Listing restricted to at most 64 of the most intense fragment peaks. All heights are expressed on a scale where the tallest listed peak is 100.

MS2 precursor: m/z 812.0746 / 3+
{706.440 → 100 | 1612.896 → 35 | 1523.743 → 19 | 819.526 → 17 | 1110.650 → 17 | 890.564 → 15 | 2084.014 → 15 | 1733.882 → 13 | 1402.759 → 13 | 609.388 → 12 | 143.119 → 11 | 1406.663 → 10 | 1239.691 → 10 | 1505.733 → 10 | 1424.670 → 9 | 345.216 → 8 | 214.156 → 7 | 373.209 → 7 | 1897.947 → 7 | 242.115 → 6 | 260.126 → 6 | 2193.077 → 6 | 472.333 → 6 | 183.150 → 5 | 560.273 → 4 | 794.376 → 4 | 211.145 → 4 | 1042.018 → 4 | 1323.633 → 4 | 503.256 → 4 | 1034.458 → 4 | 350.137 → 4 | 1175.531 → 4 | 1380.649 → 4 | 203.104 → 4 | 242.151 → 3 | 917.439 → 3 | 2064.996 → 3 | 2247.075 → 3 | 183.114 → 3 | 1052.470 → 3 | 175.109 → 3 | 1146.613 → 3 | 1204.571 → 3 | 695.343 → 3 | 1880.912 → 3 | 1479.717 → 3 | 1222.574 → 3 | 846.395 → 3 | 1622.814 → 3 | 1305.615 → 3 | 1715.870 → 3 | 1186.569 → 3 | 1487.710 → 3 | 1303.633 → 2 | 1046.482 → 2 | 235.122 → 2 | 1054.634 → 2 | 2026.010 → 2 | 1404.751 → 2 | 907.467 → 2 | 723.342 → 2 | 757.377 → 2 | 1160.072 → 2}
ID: [Carbamidomethyl]-LASYLDKVQALEEANNDLENK
Reliability: 40%
Close rivals: anything else 60%
Measured neutral mass: 2433.202 Da
Matched peaks:
{706.440 → 100 (none) | 1612.896 → 35 (none) | 1523.743 → 19 (none) | 819.526 → 17 (none) | 1110.650 → 17 (none) | 890.564 → 15 (none) | 2084.014 → 15 (none) | 1733.882 → 13 (none) | 1402.759 → 13 (none) | 609.388 → 12 (none) | 143.119 → 11 (a1+) | 1406.663 → 10 (none) | 1239.691 → 10 (none) | 1505.733 → 10 (none) | 1424.670 → 9 (none) | 345.216 → 8 (none) | 214.156 → 7 (a2+) | 373.209 → 7 (none) | 1897.947 → 7 (none) | 242.115 → 6 (none) | 260.126 → 6 (none) | 2193.077 → 6 (y19+) | 472.333 → 6 (none) | 183.150 → 5 (none) | 560.273 → 4 (none) | 794.376 → 4 (none) | 211.145 → 4 (none) | 1042.018 → 4 (none) | 1323.633 → 4 (none) | 503.256 → 4 (none) | 1034.458 → 4 (none) | 350.137 → 4 (none) | 1175.531 → 4 (y10+) | 1380.649 → 4 (none) | 203.104 → 4 (none) | 242.151 → 3 (b2+) | 917.439 → 3 (y8+) | 2064.996 → 3 (none) | 2247.075 → 3 (y20-NH3+) | 183.114 → 3 (none) | 1052.470 → 3 (none) | 175.109 → 3 (none) | 1146.613 → 3 (b10+) | 1204.571 → 3 (none) | 695.343 → 3 (none) | 1880.912 → 3 (none) | 1479.717 → 3 (none) | 1222.574 → 3 (none) | 846.395 → 3 (y7+) | 1622.814 → 3 (none) | 1305.615 → 3 (none) | 1715.870 → 3 (none) | 1186.569 → 3 (none) | 1487.710 → 3 (y13+) | 1303.633 → 2 (none) | 1046.482 → 2 (y9+) | 235.122 → 2 (none) | 1054.634 → 2 (none) | 2026.010 → 2 (none) | 1404.751 → 2 (none) | 907.467 → 2 (none) | 723.342 → 2 (none) | 757.377 → 2 (none) | 1160.072 → 2 (none)}

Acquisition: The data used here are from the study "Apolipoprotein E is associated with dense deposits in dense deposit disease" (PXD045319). The biological source of the sample is Homo sapiens. The study compares the glomerular proteome of two forms of C3 glomerulopathy, dense deposit disease and C3 glomerulonephritis, to explain why deposits appear dense only in dense deposit disease. Glomeruli were laser-microdissected from kidney biopsies of patient cases and controls and analysed by label-free LC-MS/MS. The sample: material: laser-microdissected glomeruli (FFPE kidney biopsy); clinical group: dense deposit disease. For digestion, trypsin was used.